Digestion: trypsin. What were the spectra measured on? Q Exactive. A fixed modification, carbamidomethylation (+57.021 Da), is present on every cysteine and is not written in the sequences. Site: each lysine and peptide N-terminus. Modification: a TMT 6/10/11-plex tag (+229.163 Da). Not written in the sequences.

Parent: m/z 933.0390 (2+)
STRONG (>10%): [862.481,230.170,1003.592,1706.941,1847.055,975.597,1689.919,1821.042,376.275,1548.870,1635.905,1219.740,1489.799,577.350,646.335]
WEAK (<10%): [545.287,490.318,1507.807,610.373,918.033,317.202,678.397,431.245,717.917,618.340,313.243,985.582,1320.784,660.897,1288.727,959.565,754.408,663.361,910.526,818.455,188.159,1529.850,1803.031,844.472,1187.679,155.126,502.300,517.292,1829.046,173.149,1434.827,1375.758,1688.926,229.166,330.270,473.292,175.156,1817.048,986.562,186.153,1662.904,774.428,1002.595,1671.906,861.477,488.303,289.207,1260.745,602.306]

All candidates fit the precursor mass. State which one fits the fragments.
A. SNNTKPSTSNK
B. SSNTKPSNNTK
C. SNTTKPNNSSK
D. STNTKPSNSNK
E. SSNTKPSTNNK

A (SNNTKPSTSNK).

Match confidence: firm
Peak identities: 376.275 (y1), 490.318 (y2), 577.350 (y3), 678.397 (y4), 862.481 (y6), 1219.740 (y7), 610.373 (y7++), 1320.784 (y8), 660.897 (y8++), 1434.827 (y9), 717.917 (y9++), 1548.870 (y10), 317.202 (b1), 431.245 (b2), 545.287 (b3), 646.335 (b4), 1003.592 (b5), 502.300 (b5++), 1187.679 (b7), 1288.727 (b8), 1375.758 (b9), 1489.799 (b10), 473.292 (y2-NH3), 844.472 (y6-H2O), 985.582 (b5-H2O), 986.562 (b5-NH3), 289.207 (a1), 517.292 (a3), 618.340 (a4), 975.597 (a5), 230.170 (tag ion)